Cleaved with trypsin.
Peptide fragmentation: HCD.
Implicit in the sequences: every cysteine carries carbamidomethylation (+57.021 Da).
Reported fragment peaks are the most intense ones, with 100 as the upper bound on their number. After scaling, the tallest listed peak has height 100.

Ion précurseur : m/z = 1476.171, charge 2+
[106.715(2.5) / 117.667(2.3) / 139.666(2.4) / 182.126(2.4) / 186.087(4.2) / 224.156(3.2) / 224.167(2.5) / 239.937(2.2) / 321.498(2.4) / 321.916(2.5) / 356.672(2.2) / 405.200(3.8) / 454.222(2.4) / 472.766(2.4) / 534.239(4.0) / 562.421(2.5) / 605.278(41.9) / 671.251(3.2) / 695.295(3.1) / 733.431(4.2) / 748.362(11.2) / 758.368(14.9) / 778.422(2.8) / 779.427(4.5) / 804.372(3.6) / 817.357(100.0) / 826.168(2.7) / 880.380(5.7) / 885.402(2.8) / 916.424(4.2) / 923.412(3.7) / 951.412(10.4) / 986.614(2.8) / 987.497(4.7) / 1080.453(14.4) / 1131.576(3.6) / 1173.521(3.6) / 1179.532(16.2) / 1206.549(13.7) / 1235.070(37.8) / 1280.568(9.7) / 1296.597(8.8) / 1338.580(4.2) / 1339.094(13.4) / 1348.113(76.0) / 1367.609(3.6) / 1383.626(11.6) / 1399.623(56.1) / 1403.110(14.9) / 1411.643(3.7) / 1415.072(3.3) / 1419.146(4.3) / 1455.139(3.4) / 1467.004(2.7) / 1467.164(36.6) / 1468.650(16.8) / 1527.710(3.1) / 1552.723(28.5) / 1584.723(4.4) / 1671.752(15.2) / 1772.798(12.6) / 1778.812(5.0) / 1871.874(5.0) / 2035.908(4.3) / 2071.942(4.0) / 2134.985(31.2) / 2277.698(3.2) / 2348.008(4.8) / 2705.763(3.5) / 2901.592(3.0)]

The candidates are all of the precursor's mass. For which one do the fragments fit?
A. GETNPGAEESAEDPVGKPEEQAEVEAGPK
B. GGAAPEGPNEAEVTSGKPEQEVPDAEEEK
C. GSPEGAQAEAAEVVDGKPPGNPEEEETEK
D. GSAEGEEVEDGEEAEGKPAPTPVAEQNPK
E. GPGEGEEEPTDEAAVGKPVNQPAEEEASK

Option: B; peptide: GGAAPEGPNEAEVTSGKPEQEVPDAEEEK. Tally of matched b and y ions: 1 for A, 31 for B, 5 for C, 1 for D and 1 for E.

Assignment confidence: 0.99
Peak identities:
817.36	y(7)
1348.11	y(25)^2+
1399.62	y(12)
605.28	y(5)
1235.07	y(23)^2+
1467.16	prec-H2O^2+
2134.99	b(22)
1552.72	b(17)
1179.53	b(13)
1671.75	y(15)
1403.11	b(28)^2+
1080.45	b(12)
1206.55	y(22)^2+
1339.09	y(25)-H2O^2+
1772.80	y(16)
1383.63	y(26)^2+
951.41	b(11)
1280.57	b(14)
880.38	b(10)
1871.87	y(17)
1778.81	b(19)
1584.72	y(14)
2035.91	b(21)
1419.15	y(27)^2+
1338.58	b(27)^2+
916.42	y(8)
186.09	b(3)
2071.94	y(19)
534.24	y(4)
405.20	y(3)
923.41	a(11)
1367.61	b(15)
1173.52	y(10)
671.25	int PDAEEE
1527.71	y(13)